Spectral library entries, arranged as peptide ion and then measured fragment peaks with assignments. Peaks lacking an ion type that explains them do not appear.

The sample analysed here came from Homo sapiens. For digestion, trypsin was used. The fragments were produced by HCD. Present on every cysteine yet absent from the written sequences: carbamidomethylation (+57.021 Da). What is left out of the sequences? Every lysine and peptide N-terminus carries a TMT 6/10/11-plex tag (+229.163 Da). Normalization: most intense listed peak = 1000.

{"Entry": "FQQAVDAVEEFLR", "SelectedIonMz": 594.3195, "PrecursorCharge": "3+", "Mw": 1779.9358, "data": [[120.081,284,"immonium F"],[158.092,104,"y1-NH3"],[175.119,605,"y1"],[215.103,148,"int VD"],[230.170,297,"tag ion"],[259.093,174,"int EE"],[271.177,145,"y2-NH3"],[286.140,153,"int AVD"],[377.238,438,"b1"],[435.270,183,"y3"],[505.297,700,"b2"],[564.314,296,"y4"],[605.360,167,"a3"],[633.356,1000,"b3"],[676.399,128,"a4"],[693.357,418,"y5"],[704.394,611,"b4"],[792.425,161,"y6"],[863.462,253,"y7"],[918.486,254,"b6"],[978.488,349,"y8"],[979.488,362,"y8 isotope"],[989.527,95,"b7"]]}
Posterior probability: 0.99

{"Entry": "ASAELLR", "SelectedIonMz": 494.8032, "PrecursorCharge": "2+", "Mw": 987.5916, "data": [[112.087,131,"immonium R-NH3"],[158.093,235,"y1-NH3"],[175.119,1000,"y1"],[230.170,670,"tag ion"],[271.176,110,"y2-NH3"],[273.213,79,"a1"],[401.287,106,"y3"],[459.277,120,"b3"],[560.325,78,"a4"],[588.319,520,"b4"],[601.362,117,"y5"],[688.398,81,"y6"],[701.402,286,"b5"]]}
Posterior probability: 0.99